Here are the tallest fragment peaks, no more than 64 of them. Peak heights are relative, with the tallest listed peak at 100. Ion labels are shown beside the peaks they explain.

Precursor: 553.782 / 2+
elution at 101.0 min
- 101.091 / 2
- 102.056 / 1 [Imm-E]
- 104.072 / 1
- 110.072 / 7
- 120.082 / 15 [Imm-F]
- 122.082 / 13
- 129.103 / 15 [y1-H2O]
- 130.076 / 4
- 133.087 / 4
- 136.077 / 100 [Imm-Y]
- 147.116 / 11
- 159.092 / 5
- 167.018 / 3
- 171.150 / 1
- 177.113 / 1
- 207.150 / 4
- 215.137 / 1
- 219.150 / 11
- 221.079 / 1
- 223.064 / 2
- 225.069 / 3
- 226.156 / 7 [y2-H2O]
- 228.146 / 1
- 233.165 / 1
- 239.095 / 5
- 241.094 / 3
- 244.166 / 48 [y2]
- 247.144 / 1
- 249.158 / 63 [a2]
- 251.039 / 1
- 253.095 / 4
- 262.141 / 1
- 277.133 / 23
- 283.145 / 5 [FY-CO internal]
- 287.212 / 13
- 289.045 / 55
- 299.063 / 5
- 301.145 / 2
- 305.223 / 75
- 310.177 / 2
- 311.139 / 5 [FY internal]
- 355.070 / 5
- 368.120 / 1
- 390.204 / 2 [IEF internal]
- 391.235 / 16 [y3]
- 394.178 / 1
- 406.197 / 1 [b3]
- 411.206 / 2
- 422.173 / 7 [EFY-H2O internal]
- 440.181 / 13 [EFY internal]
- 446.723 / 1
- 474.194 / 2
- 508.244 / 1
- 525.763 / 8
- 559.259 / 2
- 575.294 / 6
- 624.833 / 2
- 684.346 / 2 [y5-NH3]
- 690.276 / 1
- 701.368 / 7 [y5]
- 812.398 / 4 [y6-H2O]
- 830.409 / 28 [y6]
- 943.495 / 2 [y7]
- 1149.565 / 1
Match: YIEFYFPK
Est. probability: 99%
Alternative assignments: none found
PTMs: none | Chemical formula: C58H75N9O13 | Intensity explained: 53% | Cleavages seen: 5 of 7 | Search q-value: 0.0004 | Organism: Paramecium tetraurelia | Order not fixed by the main ion series: F4-Y5, P7-K8

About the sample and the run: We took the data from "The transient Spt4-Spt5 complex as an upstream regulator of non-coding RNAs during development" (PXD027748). Organism: Paramecium tetraurelia. Sample details: material: whole-cell extract; time: beginning of sexual cycle (meiosis); medium: WGP medium, then starved; extract: anti-FLAG immunoprecipitate. The enzyme used for digestion was trypsin. The instrument was Q Exactive.